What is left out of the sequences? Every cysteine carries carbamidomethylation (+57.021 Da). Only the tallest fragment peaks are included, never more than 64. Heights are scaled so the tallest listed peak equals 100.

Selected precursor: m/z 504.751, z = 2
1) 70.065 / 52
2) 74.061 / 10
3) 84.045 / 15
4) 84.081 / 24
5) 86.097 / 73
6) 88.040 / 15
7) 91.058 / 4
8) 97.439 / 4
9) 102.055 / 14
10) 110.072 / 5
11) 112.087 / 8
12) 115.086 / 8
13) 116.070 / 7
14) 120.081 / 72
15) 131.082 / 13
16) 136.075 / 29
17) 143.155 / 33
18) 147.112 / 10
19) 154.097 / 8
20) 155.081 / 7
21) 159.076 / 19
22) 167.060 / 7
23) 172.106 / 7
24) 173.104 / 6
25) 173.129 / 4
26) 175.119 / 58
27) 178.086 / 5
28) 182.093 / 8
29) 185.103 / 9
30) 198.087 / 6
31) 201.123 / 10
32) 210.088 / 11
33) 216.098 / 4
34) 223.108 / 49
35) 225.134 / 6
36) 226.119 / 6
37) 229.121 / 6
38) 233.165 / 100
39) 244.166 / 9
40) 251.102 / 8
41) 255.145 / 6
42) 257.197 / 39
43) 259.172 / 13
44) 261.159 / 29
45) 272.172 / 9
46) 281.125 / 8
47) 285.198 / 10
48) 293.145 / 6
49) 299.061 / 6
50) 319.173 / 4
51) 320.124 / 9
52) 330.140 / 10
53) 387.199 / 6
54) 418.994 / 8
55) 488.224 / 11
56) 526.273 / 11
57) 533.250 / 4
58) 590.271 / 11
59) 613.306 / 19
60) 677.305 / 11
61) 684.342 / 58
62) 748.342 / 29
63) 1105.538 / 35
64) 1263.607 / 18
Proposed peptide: FIASGGGM[Oxidation]PR (prob. 99%)
Modified residues: oxidation on M8
Formula: C43H69N13O13S
Explained intensity: 53%
Bonds covered: 6 of 9
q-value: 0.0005
Observed mass: 1007.487 Da
Residues the ladder does not order: F1-I2, G6-M8
Annotation: 70.065 is Imm-P; 86.097 is Imm-L/I; 112.087 is Imm-R-17; 120.081 is Imm-F; 131.082 is AS-28 internal; 159.076 is AS internal; 175.119 is y1; 198.087 is ASG-18 internal; 216.098 is ASG internal; 233.165 is a2; 255.145 is y2-17; 261.159 is b2; 272.172 is y2; 526.273 is y6-64; 533.250 is y5; 590.271 is y6; 613.306 is y7-64; 677.305 is y7; 684.342 is y8-64; 748.342 is y8

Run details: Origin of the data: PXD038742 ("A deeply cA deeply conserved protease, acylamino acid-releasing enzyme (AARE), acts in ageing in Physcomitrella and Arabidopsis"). Protonema extracts; anti-GFP (GFP-Trap) immunoprecipitation of Citrine-tagged AARE; SDS-PAGE band excision or on-bead trypsin digestion, C18 StageTips; nanoLC-MS/MS on Orbitrap Q Exactive Plus; Mascot and MaxQuant label-free quantification. Enzyme: trypsin.